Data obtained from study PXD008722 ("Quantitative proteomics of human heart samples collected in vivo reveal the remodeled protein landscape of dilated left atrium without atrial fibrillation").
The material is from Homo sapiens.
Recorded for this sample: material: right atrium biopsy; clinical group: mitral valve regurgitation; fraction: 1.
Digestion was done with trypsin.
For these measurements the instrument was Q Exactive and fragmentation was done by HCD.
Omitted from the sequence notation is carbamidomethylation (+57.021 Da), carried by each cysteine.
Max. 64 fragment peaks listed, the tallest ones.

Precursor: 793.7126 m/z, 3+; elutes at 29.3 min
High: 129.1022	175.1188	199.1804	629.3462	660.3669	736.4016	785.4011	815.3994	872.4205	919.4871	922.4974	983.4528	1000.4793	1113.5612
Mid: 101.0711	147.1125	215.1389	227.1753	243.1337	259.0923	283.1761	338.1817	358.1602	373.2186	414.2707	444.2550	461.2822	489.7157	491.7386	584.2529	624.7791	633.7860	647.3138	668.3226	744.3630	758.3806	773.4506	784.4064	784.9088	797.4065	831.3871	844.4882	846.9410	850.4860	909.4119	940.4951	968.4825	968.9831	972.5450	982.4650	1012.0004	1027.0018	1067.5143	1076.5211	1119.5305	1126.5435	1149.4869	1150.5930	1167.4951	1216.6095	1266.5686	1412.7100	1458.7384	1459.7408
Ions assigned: 175.1188 y1 +R, 373.2186 y3 +PT, 444.2550 y4 +A, 758.3806 y7 +EGQ, 815.3994 y8 +G, 872.4205 y9 +G, 1000.4793 y10 +Q, 1113.5612 y11 +L, 259.0923 b2 +EE, 358.1602 b3 +V, 1167.4951 b10, 584.2529 b10(2+), 1266.5686 b11 +V, 633.7860 b11(2+), 982.4650 y10-18, 983.4528 y10-17, 491.7386 y10-18(2+), 668.3226 b6-18, 831.3871 b7-18, 489.7157 b8-18(2+), 1149.4869 b10-18, 624.7791 b11-18(2+), 101.0711 Q immonium
Interpretation: EEVKEAYM[+15.9949]GNVLQGGEGQAPTR
Probability: 99%
Competing matches: none in contention
Modifications: oxidation on M8 | Formula: C99H159N29O37S | Calculated mass: 2378.1172 Da | Error: -0.5 ppm | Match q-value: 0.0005 | Protein: Acetyl-CoA acetyltransferase, mitochondrial (ACAT1, P24752) | Location: 84-105 | Species: Homo sapiens | Residues the ladder does not order: K4-N10, E16-Q18, P20-T21